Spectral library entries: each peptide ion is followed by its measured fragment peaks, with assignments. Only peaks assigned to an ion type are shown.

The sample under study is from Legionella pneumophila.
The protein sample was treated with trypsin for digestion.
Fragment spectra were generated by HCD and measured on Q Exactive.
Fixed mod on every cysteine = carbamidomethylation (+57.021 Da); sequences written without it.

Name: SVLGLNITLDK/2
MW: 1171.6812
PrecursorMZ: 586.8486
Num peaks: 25
129.102 62 y1-18
130.086 19 y1-17
143.118 26 internal LG-28
147.113 49 y1
159.113 999 a2
171.113 45 internal LG
187.108 542 b2
200.140 19 internal LN-28
215.139 25 internal IT
228.134 47 internal LN
244.129 22 y2-18
262.140 77 y2
284.197 24 internal LGL
285.156 37 internal GLN
300.192 22 b3
339.203 35 b4-18
357.213 29 b4
375.223 69 y3
398.240 63 internal LGLN
476.272 168 y4
589.356 71 y5
703.399 173 y6
816.483 92 y7
873.505 470 y8
986.589 428 y9
Posterior probability: 99%

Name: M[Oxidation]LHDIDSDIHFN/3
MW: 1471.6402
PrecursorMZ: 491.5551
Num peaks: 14
110.072 999 H immonium
120.081 717 F immonium
133.061 177 y1
280.129 156 y2
366.177 267 internal LHD
417.188 379 y3
449.215 300 b4-64
453.209 197 internal SDIH
513.213 334 b4
513.245 150 y4-17
530.272 324 y4
645.299 211 y5
732.331 251 y6
847.358 139 y7
Posterior probability: 99%